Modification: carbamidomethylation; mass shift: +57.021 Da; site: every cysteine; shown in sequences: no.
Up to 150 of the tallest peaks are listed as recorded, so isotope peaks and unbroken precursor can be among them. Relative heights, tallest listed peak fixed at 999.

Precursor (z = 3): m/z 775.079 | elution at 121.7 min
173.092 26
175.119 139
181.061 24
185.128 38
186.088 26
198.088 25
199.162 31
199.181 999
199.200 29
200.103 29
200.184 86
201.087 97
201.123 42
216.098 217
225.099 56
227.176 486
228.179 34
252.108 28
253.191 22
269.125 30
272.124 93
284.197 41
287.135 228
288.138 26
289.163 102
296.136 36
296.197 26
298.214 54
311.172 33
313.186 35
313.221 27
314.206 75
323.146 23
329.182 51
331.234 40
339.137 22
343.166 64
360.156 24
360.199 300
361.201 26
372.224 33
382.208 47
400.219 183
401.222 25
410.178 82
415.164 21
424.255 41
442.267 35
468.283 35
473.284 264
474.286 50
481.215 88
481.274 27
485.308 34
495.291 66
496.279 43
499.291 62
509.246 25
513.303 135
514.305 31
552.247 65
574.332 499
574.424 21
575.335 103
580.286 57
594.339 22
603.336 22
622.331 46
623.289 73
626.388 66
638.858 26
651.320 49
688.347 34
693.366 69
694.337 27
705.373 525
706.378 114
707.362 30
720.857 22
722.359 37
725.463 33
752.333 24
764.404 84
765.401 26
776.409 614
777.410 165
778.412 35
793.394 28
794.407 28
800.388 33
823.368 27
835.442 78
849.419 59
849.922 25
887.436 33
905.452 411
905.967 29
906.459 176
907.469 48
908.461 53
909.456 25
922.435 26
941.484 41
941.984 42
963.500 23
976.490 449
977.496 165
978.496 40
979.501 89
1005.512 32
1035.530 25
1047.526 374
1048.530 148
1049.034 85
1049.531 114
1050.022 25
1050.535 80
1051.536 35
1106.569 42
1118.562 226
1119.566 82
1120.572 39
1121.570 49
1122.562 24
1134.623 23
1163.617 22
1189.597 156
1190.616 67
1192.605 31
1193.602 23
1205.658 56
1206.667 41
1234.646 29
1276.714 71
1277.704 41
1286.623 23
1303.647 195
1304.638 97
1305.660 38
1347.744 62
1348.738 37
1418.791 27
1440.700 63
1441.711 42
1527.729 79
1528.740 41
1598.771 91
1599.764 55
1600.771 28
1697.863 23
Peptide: LLSQALVASHNAAAAEAMTIANR
Chance of being right: 0.99
Modified residues: none
Molecular formula: C98H167N31O32S
Theoretical neutral mass: 2322.2114 Da
Backbone bonds with an ion: 20 of 22
Precursor neutral mass: 2322.215 Da
Residues the ladder does not order: E16-A17
Ion assignments: 175.119 [y(1) +R] | 289.163 [y(2) +N] | 360.199 [y(3) +A] | 473.284 [y(4) +I] | 574.332 [y(5) +T] | 705.373 [y(6) +M] | 905.452 [y(8) +EA] | 976.490 [y(9) +A] | 1047.526 [y(10) +A] | 1118.562 [y(11) +A] | 1189.597 [y(12) +A] | 1303.647 [y(13) +N] | 1440.700 [y(14) +H] | 720.857 [y(14)++] | 1527.729 [y(15) +S] | 1598.771 [y(16) +A] | 849.419 [y(17)++ +V] | 905.967 [y(18)++ +L] | 941.484 [y(19)++ +A] | 1005.512 [y(20)++ +Q] | 227.176 [b(2) +LL] | 314.206 [b(3) +S] | 442.267 [b(4) +Q] | 513.303 [b(5) +A] | 626.388 [b(6) +L] | 725.463 [b(7) +V] | 1134.623 [b(11)] | 1205.658 [b(12) +A] | 603.336 [b(12)++] | 1276.714 [b(13) +A] | 638.858 [b(13)++] | 1347.744 [b(14) +A] | 1418.791 [b(15) +A] | 688.347 [y(6)-NH3] | 887.436 [y(8)-H2O] | 1286.623 [y(13)-NH3] | 296.197 [b(3)-H2O] | 424.255 [b(4)-H2O] | 495.291 [b(5)-H2O] | 496.279 [b(5)-NH3] | 199.181 [a(2)] | 485.308 [a(5)] | 173.092 [int(AE-CO)] | 185.128 [int(AL)] | 186.088 [int(NA)] | 198.088 [int(SQ-H2O)] | 200.103 [int(QA)] | 201.087 [int(AE)] | 201.123 [int(LS)] | 216.098 [int(SQ)] | 225.099 [int(SH)] | 252.108 [int(HN)] | 269.125 [int(SQA-H2O)] | 272.124 [int(AAE)] | 284.197 [int(ALV)] | 287.135 [int(SQA)] | 296.136 [int(ASH)] | 311.172 [int(LSQ-H2O)] | 313.186 [int(QAL)] | 323.146 [int(HNA)] | 329.182 [int(LSQ)] | 400.219 [int(LSQA)] | 410.178 [int(ASHN)] | 200.184 [a(2) isotope] | 228.179 [b(2) isotope] | 288.138 [int(SQA) isotope] | 361.201 [y(3) isotope] | 401.222 [int(LSQA) isotope] | 474.286 [y(4) isotope] | 514.305 [b(5) isotope] | 575.335 [y(5) isotope] | 706.378 [y(6) isotope] | 849.922 [y(17)++ isotope] | 906.459 [y(8) isotope] | 907.469 [y(8) 2nd isotope] | 941.984 [y(19)++ isotope] | 977.496 [y(9) isotope] | 978.496 [y(9) 2nd isotope] | 1048.530 [y(10) isotope] | 1049.531 [y(10) 2nd isotope] | 1050.535 [y(10) 3rd isotope] | 1119.566 [y(11) isotope] | 1120.572 [y(11) 2nd isotope] | 1121.570 [y(11) 3rd isotope] | 1206.667 [b(12) isotope] | 1348.738 [b(14) isotope] | 1441.711 [y(14) isotope] | 1528.740 [y(15) isotope] | 1599.764 [y(16) isotope] | 1600.771 [y(16) 2nd isotope]

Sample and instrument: Species listed for the study: Leishmania tarentolae and Trypanosoma cruzi cruzi. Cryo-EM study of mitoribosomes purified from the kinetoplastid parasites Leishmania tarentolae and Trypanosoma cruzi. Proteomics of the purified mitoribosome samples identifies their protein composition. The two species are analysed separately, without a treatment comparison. Digestion of the proteins employed trypsin. The fragmentation method was HCD, and the measurements were made on Q Exactive.